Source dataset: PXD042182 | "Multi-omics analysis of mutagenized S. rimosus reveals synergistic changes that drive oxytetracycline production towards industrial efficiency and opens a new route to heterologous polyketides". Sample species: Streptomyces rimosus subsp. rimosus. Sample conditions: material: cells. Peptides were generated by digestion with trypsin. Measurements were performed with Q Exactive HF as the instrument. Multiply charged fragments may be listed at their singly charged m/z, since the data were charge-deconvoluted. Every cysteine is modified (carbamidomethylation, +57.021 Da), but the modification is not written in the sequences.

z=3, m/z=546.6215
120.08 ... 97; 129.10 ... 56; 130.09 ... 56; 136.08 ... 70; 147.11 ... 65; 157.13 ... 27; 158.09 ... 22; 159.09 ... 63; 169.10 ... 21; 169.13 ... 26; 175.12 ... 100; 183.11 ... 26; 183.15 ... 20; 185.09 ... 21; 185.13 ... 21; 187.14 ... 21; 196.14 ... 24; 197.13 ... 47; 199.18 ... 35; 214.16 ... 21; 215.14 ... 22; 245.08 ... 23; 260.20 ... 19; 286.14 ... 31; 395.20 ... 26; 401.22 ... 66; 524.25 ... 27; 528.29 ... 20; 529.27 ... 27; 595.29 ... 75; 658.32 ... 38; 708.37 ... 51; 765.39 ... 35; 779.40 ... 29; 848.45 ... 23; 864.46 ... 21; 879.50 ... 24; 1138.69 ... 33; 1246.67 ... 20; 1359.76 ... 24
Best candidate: TTSTINLGAALAEYGR
Certainty: good, 90%
Other contenders: none
Modifications: none
Error: +0.4 ppm
Source protein: Sporulation initiation inhibitor protein Soj (soj2, A0ABY3ZBP3)
Residues: 98-113
Taxon: Streptomyces rimosus
Stretches of unproven order: T1-A9, Y14-G15
Peak identities:
imm. Y 136.08
y1-NH3+ 158.09
y1+ 175.12
b2-H2O+ 185.09
y3+ 395.20
y4+ 524.25
y5+ 595.29
y6+ 708.37
y7+ 779.40